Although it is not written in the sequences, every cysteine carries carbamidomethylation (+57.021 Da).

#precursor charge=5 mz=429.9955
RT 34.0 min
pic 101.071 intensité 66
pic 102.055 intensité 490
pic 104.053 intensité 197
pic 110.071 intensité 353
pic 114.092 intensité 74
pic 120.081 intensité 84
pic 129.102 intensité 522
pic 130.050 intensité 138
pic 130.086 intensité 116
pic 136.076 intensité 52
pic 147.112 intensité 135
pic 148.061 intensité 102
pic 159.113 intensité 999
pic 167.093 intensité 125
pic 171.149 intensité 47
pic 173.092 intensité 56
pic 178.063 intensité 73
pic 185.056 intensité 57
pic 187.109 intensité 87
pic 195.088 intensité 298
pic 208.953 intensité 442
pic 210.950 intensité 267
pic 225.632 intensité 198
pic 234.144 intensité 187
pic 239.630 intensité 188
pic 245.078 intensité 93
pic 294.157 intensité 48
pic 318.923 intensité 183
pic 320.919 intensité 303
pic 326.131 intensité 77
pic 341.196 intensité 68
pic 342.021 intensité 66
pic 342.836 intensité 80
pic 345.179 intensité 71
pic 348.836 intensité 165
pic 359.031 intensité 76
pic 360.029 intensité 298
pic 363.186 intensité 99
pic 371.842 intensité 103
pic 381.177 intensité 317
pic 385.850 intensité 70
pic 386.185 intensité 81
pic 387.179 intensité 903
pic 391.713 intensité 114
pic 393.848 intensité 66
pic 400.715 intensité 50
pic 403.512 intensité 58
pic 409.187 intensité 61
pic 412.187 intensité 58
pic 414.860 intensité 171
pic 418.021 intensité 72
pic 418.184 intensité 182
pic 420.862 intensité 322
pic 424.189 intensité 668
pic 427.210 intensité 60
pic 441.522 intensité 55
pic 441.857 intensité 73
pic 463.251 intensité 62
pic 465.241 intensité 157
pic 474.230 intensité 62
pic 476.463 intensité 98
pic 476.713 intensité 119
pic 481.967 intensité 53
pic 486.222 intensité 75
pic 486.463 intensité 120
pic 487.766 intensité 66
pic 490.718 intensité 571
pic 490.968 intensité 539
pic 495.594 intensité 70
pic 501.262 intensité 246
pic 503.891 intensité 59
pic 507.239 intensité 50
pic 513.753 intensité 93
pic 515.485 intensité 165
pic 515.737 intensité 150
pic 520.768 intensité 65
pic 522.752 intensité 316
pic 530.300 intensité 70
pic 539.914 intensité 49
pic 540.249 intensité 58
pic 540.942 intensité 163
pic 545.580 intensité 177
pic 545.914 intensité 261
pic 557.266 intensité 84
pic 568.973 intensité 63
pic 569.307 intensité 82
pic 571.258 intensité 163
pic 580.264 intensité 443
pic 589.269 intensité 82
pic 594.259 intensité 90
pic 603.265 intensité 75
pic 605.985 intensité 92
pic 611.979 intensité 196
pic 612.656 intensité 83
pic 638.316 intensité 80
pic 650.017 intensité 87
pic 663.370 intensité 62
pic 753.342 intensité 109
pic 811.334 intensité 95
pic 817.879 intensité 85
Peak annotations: y1 147.112, y2 234.144, y3 363.186, y5 638.316, y6 753.342, y10²⁺ 603.265, y14³⁺ 540.249, y15³⁺ 589.269, b2 187.109, y1-H2O 129.102, y1-NH3 130.086, y3-H2O 345.179, y3-H2O²⁺ 173.092, y10-H2O²⁺ 594.259, a2 159.113, immonium Q 101.071, immonium E 102.055, immonium M 104.053, immonium H 110.071, immonium F 120.081
Ranking: {"SVGHM(ox)PSTKEEGHDFQESK": "75%", "SVGHMP(ox)STKEEGHDFQESK": "10%"}
Same sequence; the site is what is uncertain.

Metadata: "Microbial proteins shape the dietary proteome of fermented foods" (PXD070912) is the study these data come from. Metaproteomic survey of 17 fermented foods, each analysed in triplicate, to measure how much microbial protein contributes to the food proteome. This subset holds three tempeh runs. Conditions of this sample: material: tempeh; extract: SDS lysate, S-Trap tryptic peptides. Protein cleavage by trypsin. Mass spectrometer Orbitrap Exploris 480, fragmentation HCD.